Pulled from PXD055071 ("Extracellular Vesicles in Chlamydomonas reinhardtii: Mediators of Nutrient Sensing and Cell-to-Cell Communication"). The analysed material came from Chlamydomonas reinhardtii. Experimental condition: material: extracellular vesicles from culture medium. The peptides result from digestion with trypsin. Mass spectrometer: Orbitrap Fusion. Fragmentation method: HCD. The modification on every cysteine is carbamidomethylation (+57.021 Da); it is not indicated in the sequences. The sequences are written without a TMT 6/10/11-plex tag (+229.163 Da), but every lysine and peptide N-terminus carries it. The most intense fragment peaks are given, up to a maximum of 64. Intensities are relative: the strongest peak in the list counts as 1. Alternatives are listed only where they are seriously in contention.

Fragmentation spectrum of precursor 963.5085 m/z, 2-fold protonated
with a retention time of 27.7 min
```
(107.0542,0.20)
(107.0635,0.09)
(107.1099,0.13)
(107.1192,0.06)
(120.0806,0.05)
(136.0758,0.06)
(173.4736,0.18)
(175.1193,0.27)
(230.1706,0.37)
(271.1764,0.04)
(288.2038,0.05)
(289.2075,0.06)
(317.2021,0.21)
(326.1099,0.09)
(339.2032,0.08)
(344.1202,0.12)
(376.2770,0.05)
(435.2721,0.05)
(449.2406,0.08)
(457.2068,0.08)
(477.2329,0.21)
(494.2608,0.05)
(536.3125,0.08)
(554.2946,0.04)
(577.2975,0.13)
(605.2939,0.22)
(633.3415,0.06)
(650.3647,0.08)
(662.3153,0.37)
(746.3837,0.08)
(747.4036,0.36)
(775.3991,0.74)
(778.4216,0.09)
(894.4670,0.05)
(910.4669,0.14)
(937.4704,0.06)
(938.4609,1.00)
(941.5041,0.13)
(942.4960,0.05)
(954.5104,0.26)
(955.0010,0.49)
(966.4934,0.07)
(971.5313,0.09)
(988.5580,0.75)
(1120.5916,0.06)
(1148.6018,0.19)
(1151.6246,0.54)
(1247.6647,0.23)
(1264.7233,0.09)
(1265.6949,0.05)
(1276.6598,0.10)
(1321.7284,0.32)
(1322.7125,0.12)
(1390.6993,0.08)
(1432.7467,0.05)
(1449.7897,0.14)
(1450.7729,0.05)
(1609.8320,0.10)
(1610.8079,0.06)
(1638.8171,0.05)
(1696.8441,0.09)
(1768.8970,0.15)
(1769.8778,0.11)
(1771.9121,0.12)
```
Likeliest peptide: SCQGIYPLQNTFIR (firm, 99%)
PTMs: only the fixed ones | Molecular formula: C83[13C]4H137N22[15N]O24S | Explained intensity: 74% | Bond coverage: 12 of 13 | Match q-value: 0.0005 | Residues whose order the peaks leave open: P7-L8
Peak annotations:
```
(107.0542,0.20) [?]
(107.0635,0.09) [?]
(107.1099,0.13) [?]
(107.1192,0.06) [?]
(120.0806,0.05) [imm. F]
(136.0758,0.06) [imm. Y]
(173.4736,0.18) [?]
(175.1193,0.27) [y1]
(230.1706,0.37) [tag ion]
(271.1764,0.04) [y2-NH3]
(288.2038,0.05) [y2]
(289.2075,0.06) [a1]
(317.2021,0.21) [b1]
(326.1099,0.09) [?]
(339.2032,0.08) [internal PLQ]
(344.1202,0.12) [?]
(376.2770,0.05) [?]
(435.2721,0.05) [y3]
(449.2406,0.08) [a2]
(457.2068,0.08) [?]
(477.2329,0.21) [b2]
(494.2608,0.05) [?]
(536.3125,0.08) [?]
(554.2946,0.04) [internal PLQNT]
(577.2975,0.13) [a3]
(605.2939,0.22) [b3]
(633.3415,0.06) [y5-NH3]
(650.3647,0.08) [y5]
(662.3153,0.37) [b4]
(746.3837,0.08) [?]
(747.4036,0.36) [a5]
(775.3991,0.74) [b5]
(778.4216,0.09) [y6]
(894.4670,0.05) [?]
(910.4669,0.14) [a6]
(937.4704,0.06) [?]
(938.4609,1.00) [b6]
(941.5041,0.13) [?]
(942.4960,0.05) [?]
(954.5104,0.26) [precursor-H2O(2+)]
(955.0010,0.49) [precursor-NH3(2+)]
(966.4934,0.07) [?]
(971.5313,0.09) [y8-NH3]
(988.5580,0.75) [y8]
(1120.5916,0.06) [?]
(1148.6018,0.19) [b8]
(1151.6246,0.54) [y9]
(1247.6647,0.23) [?]
(1264.7233,0.09) [?]
(1265.6949,0.05) [?]
(1276.6598,0.10) [b9]
(1321.7284,0.32) [y11]
(1322.7125,0.12) [?]
(1390.6993,0.08) [b10]
(1432.7467,0.05) [?]
(1449.7897,0.14) [y12]
(1450.7729,0.05) [?]
(1609.8320,0.10) [y13]
(1610.8079,0.06) [?]
(1638.8171,0.05) [b12]
(1696.8441,0.09) [?]
(1768.8970,0.15) [?]
(1769.8778,0.11) [?]
(1771.9121,0.12) [?]
```